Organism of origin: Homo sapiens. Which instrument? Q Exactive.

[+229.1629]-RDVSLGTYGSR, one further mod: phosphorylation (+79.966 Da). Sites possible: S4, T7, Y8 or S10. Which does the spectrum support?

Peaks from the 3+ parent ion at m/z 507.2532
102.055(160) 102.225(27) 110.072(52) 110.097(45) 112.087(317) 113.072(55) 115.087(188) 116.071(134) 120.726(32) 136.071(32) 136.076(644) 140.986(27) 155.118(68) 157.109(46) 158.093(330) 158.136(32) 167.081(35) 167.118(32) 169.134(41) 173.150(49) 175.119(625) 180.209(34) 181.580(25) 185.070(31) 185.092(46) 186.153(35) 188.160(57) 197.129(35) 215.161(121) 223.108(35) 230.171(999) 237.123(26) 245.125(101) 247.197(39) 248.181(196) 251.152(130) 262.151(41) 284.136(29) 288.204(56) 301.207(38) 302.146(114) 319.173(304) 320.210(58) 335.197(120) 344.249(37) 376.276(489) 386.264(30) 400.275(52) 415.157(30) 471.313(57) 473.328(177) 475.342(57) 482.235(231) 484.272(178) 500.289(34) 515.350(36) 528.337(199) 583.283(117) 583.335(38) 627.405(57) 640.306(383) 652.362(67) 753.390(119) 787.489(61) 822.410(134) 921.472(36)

The modified site is S4, giving [+229.1629]-RDVS[+79.9663]LGTYGSR. Looking at y5 at 583.283, y6 at 640.306 and y7 at 753.390, the match is with S4, not with T7. For y4 at 482.235, y6 at 640.306 and y7 at 753.390, S4 gives a match and placement on Y8 gives none. y3 at 319.173, y4 at 482.235 and y6 at 640.306 can be matched with the modification on S4, but not with it on S10.

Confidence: 99%
Fragment annotation: y1 at 175.119 | y2 at 262.151 | y3 at 319.173 | y4 at 482.235 | y5 at 583.283 | y6 at 640.306 | y7 at 753.390 | b2^2+ at 251.152 | y1-18 at 157.109 | y1-17 at 158.093 | y2-17 at 245.125 | y3-17 at 302.146 | y8-98 at 822.410 | y9-98 at 921.472 | b2-17 at 484.272 | b3-17 at 583.335 | b4-98^2+ at 335.197 | R-17 immonium at 112.087 | Y immonium at 136.076 | tag ion at 230.171